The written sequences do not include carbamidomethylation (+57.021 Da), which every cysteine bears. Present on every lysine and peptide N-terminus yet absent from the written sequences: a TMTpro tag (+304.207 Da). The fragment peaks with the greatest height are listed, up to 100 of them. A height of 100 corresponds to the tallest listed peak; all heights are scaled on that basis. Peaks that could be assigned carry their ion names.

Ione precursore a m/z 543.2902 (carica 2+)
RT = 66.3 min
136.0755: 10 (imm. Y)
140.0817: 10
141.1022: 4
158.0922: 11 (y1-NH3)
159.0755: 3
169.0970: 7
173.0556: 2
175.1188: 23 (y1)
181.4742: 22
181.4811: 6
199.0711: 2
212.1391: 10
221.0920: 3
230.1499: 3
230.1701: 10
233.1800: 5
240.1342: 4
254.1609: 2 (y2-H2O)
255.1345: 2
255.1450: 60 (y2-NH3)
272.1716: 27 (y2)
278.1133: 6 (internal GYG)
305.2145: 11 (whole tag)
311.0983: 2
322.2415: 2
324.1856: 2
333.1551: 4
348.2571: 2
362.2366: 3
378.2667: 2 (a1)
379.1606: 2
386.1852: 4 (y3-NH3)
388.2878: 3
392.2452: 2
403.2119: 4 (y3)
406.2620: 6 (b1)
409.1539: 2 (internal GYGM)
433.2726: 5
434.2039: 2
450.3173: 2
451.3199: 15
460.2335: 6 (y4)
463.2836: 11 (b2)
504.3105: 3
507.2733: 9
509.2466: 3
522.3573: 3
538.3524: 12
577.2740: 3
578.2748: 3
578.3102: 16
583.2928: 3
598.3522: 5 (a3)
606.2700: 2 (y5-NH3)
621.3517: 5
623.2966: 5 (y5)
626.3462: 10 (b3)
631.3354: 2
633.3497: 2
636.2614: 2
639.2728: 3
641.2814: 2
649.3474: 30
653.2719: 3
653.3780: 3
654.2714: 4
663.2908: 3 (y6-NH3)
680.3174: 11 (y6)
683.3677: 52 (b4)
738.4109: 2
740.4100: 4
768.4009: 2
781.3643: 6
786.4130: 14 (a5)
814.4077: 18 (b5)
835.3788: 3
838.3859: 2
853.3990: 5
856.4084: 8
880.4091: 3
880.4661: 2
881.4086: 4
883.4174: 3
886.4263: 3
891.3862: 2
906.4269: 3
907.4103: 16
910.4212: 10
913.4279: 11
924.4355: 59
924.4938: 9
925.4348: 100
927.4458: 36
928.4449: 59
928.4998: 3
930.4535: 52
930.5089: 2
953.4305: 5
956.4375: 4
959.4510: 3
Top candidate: TGYGMPR - very strong, 99%
Modifications: only the fixed ones | Chemical formula: C41[13C]7H77N11[15N]2O13S | Matched intensity: 31% | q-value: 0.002 | Termini: one end was not made by the enzyme

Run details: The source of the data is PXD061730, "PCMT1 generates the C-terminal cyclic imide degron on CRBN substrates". Species in the dataset: Homo sapiens and Mus musculus. Conditions of this sample: run type: fraction series; material: hippocampus; tmt channels: wild type and Crbn knockout mice (4 each); fraction: 10. Proteins were digested with trypsin. Acquired on Orbitrap Eclipse with HCD.